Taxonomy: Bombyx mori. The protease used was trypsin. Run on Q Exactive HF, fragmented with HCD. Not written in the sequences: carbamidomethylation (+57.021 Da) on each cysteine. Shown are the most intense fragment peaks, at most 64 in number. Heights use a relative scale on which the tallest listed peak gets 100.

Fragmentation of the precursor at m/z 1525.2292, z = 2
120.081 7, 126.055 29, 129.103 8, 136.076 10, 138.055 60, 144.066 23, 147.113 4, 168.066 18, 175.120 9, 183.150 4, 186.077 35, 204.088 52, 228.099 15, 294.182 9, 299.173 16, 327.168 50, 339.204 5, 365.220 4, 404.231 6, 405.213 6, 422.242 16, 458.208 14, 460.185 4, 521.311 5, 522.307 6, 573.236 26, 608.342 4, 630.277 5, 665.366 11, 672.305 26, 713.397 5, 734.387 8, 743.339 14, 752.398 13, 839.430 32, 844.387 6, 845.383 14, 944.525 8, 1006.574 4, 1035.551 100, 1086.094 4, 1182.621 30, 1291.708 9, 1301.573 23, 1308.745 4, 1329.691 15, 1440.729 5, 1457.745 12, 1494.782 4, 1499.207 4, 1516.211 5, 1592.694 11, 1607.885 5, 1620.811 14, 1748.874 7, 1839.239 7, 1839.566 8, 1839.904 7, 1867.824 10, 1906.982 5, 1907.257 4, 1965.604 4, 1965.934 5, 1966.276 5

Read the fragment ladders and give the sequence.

With a charge of 2+, the precursor at m/z 1525.2292 amounts to 3048.444 Da as a neutral molecule.

With water plus a proton (19.018) as the starting point, the y ladder from the C-terminus reads:
y1 147.113: +128.095 = K
y2 294.182: +147.069 = F
y3 422.242: +128.060 = Q
y4 521.311: +99.069 = V
y5 608.342: +87.031 = S
y6 665.366: +57.024 = G
y7 752.398: +87.032 = S
y8 839.430: +87.032 = S
y10 1035.551: +196.121 = maybe P + V; order not shown
y11 1182.621: +147.070 = F
y12 1329.691: +147.070 = F
y13 1457.745: +128.054 = Q
y14 1620.811: +163.066 = Y
y15 1748.874: +128.063 = Q
Beyond the last y ion, up to the whole peptide (MH+): 1300.58 = an open gap

b series, N-terminal end first, starting from the mass of a proton (1.007):
b ion 228.099: +227.092 = an open gap
b ion 327.168: +99.069 = V
b ion 458.208: +131.040 = M
b ion 573.236: +115.028 = D
b ion 672.305: +99.069 = V
b ion 743.339: +71.034 = A
b ion 844.387: +101.048 = T
b ion 1301.573: +457.186 = an open gap
b ion 1592.694: +291.121 = maybe Q + Y; order not shown
b ion 1867.824: +275.130 = maybe F + Q, or K + M(+15.99); order not shown

From these steps alone: [227.092]VMDVAT[457.186]QYQFF[196.121]SSGSVQFK.

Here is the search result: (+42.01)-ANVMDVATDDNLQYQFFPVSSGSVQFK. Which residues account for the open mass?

(+42.01)-AN accounts for the 227.092 gap (calc. 227.091).
DDNL accounts for the 457.186 gap (calc. 457.181).
PV accounts for the 196.121 gap (calc. 196.121).
Its calculated mass is 3048.418 Da, and the precursor gives 3048.444.

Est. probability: 0.99
Matched peaks:
| m/z | ion |
|---|---|
| 120.081 | imm(F) |
| 129.103 | y1-H2O+ |
| 136.076 | imm(Y) |
| 147.113 | y1+ |
| 228.099 | b2+ |
| 294.182 | y2+ |
| 299.173 | a3+ |
| 327.168 | b3+ |
| 404.231 | y3-H2O+ |
| 405.213 | y3-NH3+ |
| 422.242 | y3+ |
| 458.208 | b4+ |
| 460.185 | int NVMD |
| 521.311 | y4+ |
| 573.236 | b5+ |
| 608.342 | y5+ |
| 665.366 | y6+ |
| 672.305 | b6+ |
| 734.387 | y7-H2O+ |
| 743.339 | b7+ |
| 752.398 | y7+ |
| 839.430 | y8+ |
| 844.387 | b8+ |
| 1035.551 | y10+ |
| 1182.621 | y11+ |
| 1301.573 | b12+ |
| 1329.691 | y12+ |
| 1440.729 | y13-NH3+ |
| 1457.745 | y13+ |
| 1516.211 | precursor-H2O++ |
| 1592.694 | b14+ |
| 1620.811 | y14+ |
| 1748.874 | y15+ |
| 1867.824 | b16+ |